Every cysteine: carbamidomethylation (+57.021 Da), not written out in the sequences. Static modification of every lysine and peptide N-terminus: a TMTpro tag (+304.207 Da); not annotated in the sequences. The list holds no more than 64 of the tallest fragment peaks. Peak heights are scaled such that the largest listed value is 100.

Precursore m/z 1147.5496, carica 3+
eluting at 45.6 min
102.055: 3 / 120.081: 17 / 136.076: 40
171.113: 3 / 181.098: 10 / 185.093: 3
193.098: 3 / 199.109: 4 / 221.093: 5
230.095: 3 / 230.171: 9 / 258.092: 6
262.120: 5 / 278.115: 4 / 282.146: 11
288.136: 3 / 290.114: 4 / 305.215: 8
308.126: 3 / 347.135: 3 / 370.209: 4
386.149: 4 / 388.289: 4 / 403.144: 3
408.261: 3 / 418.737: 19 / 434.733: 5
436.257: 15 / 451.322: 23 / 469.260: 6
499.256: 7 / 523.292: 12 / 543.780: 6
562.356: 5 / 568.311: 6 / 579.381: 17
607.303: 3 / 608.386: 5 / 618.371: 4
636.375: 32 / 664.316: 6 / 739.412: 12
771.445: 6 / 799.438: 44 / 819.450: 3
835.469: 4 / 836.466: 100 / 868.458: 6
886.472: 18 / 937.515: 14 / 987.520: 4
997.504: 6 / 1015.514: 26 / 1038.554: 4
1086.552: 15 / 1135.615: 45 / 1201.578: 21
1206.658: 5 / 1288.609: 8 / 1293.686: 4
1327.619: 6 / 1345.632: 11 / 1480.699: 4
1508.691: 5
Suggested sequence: MSLYSEADSGYGSYGGFASAPTTPCQK, probability 99%
PTMs: only the fixed ones
Precursor mass error: +2.1 ppm
Share of listed intensity explained: 89%
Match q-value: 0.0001
Peaks accounted for:
451.322 → y1
579.381 → y2
739.412 → y3
370.209 → y3++
836.466 → y4
418.737 → y4++
937.515 → y5
469.260 → y5++
1038.554 → y6
1135.615 → y7
568.311 → y7++
1206.658 → y8
1293.686 → y9
436.257 → b1
523.292 → b2
636.375 → b3
799.438 → b4
886.472 → b5
1015.514 → b6
1086.552 → b7
1201.578 → b8
1288.609 → b9
1345.632 → b10
1508.691 → b11
562.356 → y2-NH3
868.458 → b5-H2O
997.504 → b6-H2O
1327.619 → b10-H2O
408.261 → a1
771.445 → a4
987.520 → a6
1480.699 → a11
171.113 → int PT-CO
181.098 → int PT-H2O
193.098 → int GY-CO
199.109 → int PT
221.093 → int GY
230.095 → int PC-CO
258.092 → int PC
262.120 → int GGF
278.115 → int GYG
290.114 → int SGY-H2O
308.126 → int SGY
386.149 → int PCQ
102.055 → imm E
120.081 → imm F
136.076 → imm Y
305.215 → tag ion

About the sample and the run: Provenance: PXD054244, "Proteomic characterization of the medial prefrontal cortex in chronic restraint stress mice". Sample species: Mus musculus. Sample conditions: material: medial prefrontal cortex. Digestion of the proteins employed trypsin. Measurements were performed with Orbitrap Fusion Lumos as the instrument.